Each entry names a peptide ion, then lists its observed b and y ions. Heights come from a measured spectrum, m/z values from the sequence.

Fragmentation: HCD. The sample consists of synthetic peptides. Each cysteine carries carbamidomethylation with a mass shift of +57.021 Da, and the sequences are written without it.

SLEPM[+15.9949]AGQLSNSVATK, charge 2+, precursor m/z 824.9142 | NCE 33
147.113 ... 2028 [y1]
201.123 ... 3386 [b2]
248.160 ... 1971 [y2]
319.198 ... 2335 [y3]
330.166 ... 471 [b3]
418.266 ... 479 [y4]
505.298 ... 774 [y5]
619.341 ... 1144 [y6]
660.335 ... 10000 [y13(2+)]
706.373 ... 2998 [y7]
819.457 ... 2406 [y8]
947.516 ... 826 [y9]
1004.537 ... 3889 [y10]
1075.574 ... 4050 [y11]
1319.662 ... 1821 [y13]

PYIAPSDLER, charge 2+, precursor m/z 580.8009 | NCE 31
175.119 ... 2881 [y1]
261.123 ... 10000 [b2]
304.162 ... 88 [y2]
358.682 ... 273 [y6(2+)]
374.207 ... 3535 [b3]
394.201 ... 224 [y7(2+)]
417.246 ... 2078 [y3]
445.245 ... 1038 [b4]
532.273 ... 172 [y4]
532.275 ... 172 [y9(2+)]
619.305 ... 576 [y5]
629.329 ... 117 [b6]
716.357 ... 8252 [y6]
744.356 ... 92 [b7]
787.394 ... 5806 [y7]
900.479 ... 6792 [y8]
986.483 ... 9 [b9]
1063.542 ... 2029 [y9]

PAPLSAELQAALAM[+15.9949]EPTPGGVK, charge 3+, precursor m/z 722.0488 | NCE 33
147.113 ... 2734 [y1]
169.097 ... 1678 [b2]
246.181 ... 327 [y2]
266.150 ... 615 [b3]
303.203 ... 571 [y3]
328.192 ... 529 [y7(2+)]
360.224 ... 370 [y4]
379.234 ... 1901 [b4]
457.277 ... 10000 [y5]
466.231 ... 761 [y9(2+)]
466.266 ... 717 [b5]
537.303 ... 1461 [b6]
558.325 ... 647 [y6]
655.377 ... 9629 [y7]
666.346 ... 5293 [b7]
779.430 ... 2439 [b8]
784.420 ... 3008 [y8]
907.488 ... 2198 [b9]
931.455 ... 5186 [y9]
978.525 ... 2391 [b10]
1002.492 ... 4634 [y10]
1049.563 ... 3989 [b11]
1115.577 ... 2045 [y11]
1186.614 ... 928 [y12]
1257.651 ... 852 [y13]